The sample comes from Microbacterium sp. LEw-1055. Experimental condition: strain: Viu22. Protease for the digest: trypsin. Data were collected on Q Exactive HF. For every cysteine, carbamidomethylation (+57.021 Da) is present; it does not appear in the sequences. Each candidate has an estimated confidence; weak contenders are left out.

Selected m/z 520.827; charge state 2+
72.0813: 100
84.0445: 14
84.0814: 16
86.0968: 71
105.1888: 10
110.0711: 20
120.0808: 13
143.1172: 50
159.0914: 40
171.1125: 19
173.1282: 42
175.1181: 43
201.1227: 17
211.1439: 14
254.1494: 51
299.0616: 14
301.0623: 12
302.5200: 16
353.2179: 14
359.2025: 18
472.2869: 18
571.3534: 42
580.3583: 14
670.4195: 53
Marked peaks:
175.1181 y1
359.2025 y3
472.2869 y4
571.3534 y5
670.4195 y6
171.1125 b2
254.1494 b3-H2O
353.2179 b4-H2O
143.1172 a2
173.1282 int. TV-CO
201.1227 int. TV
211.1439 int. LP
72.0813 immonium V
86.0968 immonium L/I
Proposed peptide: VATVVVLPSR, probability 99%
Molecular formula: C47H85N13O13
Monoisotopic mass: 1039.6390 Da
Matched intensity: 76%
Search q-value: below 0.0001
Precursor neutral mass: 1039.639 Da